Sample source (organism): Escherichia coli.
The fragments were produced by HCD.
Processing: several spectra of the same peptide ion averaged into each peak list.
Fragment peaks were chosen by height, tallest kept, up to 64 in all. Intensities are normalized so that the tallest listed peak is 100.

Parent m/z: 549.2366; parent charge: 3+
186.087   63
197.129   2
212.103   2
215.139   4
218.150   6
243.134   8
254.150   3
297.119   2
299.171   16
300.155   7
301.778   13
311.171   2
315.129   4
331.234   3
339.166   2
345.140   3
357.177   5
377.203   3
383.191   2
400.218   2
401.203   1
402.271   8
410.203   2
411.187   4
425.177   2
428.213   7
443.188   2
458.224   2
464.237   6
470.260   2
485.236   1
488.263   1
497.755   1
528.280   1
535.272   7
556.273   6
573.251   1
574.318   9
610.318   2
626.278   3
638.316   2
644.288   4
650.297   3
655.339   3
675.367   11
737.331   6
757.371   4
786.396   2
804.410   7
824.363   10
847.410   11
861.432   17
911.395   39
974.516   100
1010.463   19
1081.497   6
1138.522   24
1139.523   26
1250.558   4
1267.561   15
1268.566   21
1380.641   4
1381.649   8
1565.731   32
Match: GQIEGAVS[Phospho]SSDASTEK, probability 0.98
Elemental formula: C62H105N18O32P; Bond coverage: 12 of 15
Ions assigned:
186.087   63 [b2]
197.129   2 [unassigned]
212.103   2 [unassigned]
215.139   4 [unassigned]
218.150   6 [unassigned]
243.134   8 [unassigned]
254.150   3 [unassigned]
297.119   2 [unassigned]
299.171   16 [b3]
300.155   7 [int IEG]
301.778   13 [unassigned]
311.171   2 [unassigned]
315.129   4 [unassigned]
331.234   3 [unassigned]
339.166   2 [unassigned]
345.140   3 [unassigned]
357.177   5 [int EGAV]
377.203   3 [y3]
383.191   2 [unassigned]
400.218   2 [a4]
401.203   1 [unassigned]
402.271   8 [unassigned]
410.203   2 [b4-H2O]
411.187   4 [b4-NH3]
425.177   2 [unassigned]
428.213   7 [b4]
443.188   2 [unassigned]
458.224   2 [unassigned]
464.237   6 [y4]
470.260   2 [unassigned]
485.236   1 [b5]
488.263   1 [unassigned]
497.755   1 [unassigned]
528.280   1 [a6]
535.272   7 [y5]
556.273   6 [b6]
573.251   1 [unassigned]
574.318   9 [unassigned]
610.318   2 [unassigned]
626.278   3 [unassigned]
638.316   2 [b7-NH3]
644.288   4 [unassigned]
650.297   3 [y6]
655.339   3 [b7]
675.367   11 [unassigned]
737.331   6 [y7]
757.371   4 [unassigned]
786.396   2 [unassigned]
804.410   7 [unassigned]
824.363   10 [y8]
847.410   11 [unassigned]
861.432   17 [unassigned]
911.395   39 [unassigned]
974.516   100 [unassigned]
1010.463   19 [unassigned]
1081.497   6 [unassigned]
1138.522   24 [unassigned]
1139.523   26 [unassigned]
1250.558   4 [unassigned]
1267.561   15 [unassigned]
1268.566   21 [unassigned]
1380.641   4 [unassigned]
1381.649   8 [unassigned]
1565.731   32 [unassigned]